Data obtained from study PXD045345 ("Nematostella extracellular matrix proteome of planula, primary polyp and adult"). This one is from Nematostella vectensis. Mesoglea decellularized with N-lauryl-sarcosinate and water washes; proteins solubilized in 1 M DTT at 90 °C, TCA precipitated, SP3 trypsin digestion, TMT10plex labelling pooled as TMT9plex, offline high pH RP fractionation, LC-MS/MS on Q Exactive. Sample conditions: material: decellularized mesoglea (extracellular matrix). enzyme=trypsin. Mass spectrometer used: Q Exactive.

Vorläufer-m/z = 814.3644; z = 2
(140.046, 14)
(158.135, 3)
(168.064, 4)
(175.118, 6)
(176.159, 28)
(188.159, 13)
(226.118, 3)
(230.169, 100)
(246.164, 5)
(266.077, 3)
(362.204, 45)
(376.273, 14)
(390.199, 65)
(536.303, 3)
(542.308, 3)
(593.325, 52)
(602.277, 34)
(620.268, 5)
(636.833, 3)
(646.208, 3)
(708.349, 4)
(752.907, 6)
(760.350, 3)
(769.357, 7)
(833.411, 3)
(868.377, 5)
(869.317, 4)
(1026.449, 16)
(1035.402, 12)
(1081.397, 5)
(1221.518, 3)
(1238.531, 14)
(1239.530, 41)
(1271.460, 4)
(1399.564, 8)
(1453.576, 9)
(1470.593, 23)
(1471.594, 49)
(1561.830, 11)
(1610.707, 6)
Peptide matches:
- [TMT6plex]-C[Carbamidomethyl]PDGTC[Carbamidomethyl]DGC[Carbamidomethyl]K[TMT6plex] (99%)
PTMs: a TMT 6/10/11-plex tag on the N-terminus, carbamidomethylation on C1, carbamidomethylation on C6, carbamidomethylation on C9 and a TMT 6/10/11-plex tag on K10; Chemical formula: C58[13C]8H108N16[15N]2O23S3; Calculated mass: 1626.7206 Da; Bonds covered: 7 of 9; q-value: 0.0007; From protein: MRH domain-containing protein (NEMVEDRAFT_v1g238581, A7RIP3); Protein positions: 793-802; Species: Nematostella vectensis; Order taken from the database: P2-D3, G4-T5
Interpreted peaks: 230.169 = cleaved tag, 390.199 = b1, 593.325 = y3, 362.204 = a1, 602.277 = b3, 1026.449 = y7, 1238.531 = y9, 376.273 = y1, 1035.402 = b7, 868.377 = y5, 708.349 = y4, 536.303 = y2, 646.208 = PDGTC[Carbamidomethyl]D internal, 760.350 = b5